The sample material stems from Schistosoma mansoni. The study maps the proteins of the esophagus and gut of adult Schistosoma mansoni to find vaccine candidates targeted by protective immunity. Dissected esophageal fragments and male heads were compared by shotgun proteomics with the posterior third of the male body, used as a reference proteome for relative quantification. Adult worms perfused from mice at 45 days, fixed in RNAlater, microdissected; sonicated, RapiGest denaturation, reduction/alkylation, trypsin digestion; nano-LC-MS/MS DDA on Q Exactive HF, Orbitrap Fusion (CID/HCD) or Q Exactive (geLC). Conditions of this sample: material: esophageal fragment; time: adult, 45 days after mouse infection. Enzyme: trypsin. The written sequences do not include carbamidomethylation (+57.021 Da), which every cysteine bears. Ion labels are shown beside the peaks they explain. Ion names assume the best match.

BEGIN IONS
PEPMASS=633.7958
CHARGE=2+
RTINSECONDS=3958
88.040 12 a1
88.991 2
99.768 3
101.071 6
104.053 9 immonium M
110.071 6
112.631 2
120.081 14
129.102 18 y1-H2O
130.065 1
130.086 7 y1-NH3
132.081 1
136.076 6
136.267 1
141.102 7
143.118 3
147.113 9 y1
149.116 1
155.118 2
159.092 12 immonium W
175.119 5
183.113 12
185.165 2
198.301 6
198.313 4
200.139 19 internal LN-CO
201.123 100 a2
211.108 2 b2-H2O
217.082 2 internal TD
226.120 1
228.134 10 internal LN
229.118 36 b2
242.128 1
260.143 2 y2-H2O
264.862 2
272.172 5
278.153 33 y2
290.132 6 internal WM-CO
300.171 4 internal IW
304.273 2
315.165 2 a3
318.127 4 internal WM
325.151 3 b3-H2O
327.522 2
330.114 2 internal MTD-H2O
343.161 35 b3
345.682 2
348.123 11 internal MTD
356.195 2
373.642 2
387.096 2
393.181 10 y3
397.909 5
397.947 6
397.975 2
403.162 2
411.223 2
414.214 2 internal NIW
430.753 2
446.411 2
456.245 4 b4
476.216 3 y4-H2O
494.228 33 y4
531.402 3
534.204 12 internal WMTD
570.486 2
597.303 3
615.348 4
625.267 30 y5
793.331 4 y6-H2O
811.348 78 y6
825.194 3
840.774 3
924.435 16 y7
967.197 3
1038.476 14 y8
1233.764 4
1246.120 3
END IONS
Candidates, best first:
  DLNIWMTDMK | confident, 99%
Calculated mass: 1265.5784 Da
Precursor error: -1.1 ppm
Explained intensity: 78%
Backbone bonds with an ion: 8 of 9
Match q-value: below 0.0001
Species: Schistosoma mansoni
Neutral mass: 1265.577 Da